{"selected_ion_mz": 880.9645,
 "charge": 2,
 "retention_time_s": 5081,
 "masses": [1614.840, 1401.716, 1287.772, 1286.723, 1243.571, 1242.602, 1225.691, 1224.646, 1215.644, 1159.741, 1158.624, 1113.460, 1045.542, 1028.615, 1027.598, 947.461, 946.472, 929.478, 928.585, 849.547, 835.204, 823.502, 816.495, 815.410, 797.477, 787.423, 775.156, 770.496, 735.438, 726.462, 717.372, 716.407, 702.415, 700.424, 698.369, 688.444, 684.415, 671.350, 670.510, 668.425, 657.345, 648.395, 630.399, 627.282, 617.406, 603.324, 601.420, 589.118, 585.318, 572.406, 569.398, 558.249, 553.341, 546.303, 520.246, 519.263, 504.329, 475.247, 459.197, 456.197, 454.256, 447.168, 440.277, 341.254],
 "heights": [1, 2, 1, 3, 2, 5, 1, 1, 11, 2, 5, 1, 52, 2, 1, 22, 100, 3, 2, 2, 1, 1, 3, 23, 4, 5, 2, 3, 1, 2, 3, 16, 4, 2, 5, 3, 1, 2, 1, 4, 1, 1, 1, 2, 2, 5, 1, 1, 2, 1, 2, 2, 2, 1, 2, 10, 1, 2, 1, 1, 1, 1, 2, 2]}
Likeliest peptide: VLFDAGIVPNSEPFQK 0.99
PTMs: none
Molecular formula: C82H125N19O24
Error: -0.0 ppm
Cleavages seen: 7 of 15
Protein match: Leucine--tRNA ligase (leuS, Q5ZZP0)
Location: 499-514
Taxon: Mesomycoplasma hyopneumoniae
Residues the ladder does not order: V1-F3, P9-Q15
What each peak is: 475.247 [b4] | 546.303 [b5] | 585.318 [b6-H2O] | 603.324 [b6] | 716.407 [b7] | 717.372 [y6-H2O] | 797.477 [b8-H2O] | 946.472 [y8] | 947.461 [y8 isotope] | 1045.542 [y9] | 1158.624 [y10] | 1215.644 [y11] | 1224.646 [b12-H2O] | 1401.716 [y13] | 1614.840 [b15]

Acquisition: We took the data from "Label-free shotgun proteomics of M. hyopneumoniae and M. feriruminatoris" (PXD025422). Species in the dataset: Mesomycoplasma hyopneumoniae 232 and Mycoplasma feriruminatoris. Conditions of this sample: strain: 232; material: cells; medium: Hayflick medium without glucose with 0.5% sodium pyruvate; time: 48 h growth. Digestion: trypsin. Note that the data were acquired on LTQ Orbitrap Velos with CID fragmentation.